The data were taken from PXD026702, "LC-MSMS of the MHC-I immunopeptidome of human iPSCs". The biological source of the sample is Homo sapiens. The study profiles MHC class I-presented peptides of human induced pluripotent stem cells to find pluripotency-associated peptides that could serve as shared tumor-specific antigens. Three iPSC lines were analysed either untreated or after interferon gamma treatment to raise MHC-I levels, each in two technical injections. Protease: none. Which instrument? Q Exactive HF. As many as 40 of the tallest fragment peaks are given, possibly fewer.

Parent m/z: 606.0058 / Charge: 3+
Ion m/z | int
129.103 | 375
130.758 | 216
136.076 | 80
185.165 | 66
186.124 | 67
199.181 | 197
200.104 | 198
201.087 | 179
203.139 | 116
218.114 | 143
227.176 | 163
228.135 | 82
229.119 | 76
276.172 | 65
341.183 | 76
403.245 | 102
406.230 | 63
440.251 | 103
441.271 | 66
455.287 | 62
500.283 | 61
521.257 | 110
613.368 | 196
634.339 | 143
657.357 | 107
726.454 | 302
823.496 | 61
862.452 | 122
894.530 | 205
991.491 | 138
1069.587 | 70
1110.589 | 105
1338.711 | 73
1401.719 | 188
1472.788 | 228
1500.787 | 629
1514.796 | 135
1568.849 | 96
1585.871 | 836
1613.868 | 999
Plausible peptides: {"TGKNVLIVEDIIDTGKT": 0.99}
Formula: C79H138N20O28 | Precursor mass error: -1.9 ppm | Matched intensity: 18% | Backbone bonds with an ion: 10 of 16 | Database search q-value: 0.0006 | Protein match: Hypoxanthine-guanine phosphoribosyltransferase (HPRT1, P00492) | Location: 126-142 | Neutral mass: 1814.996 Da
Matched peaks: 406.230 y4, 521.257 y5, 634.339 y6, 862.452 y8, 991.491 y9, 500.283 b5, 613.368 b6, 726.454 b7, 1069.587 b10, 1568.849 b15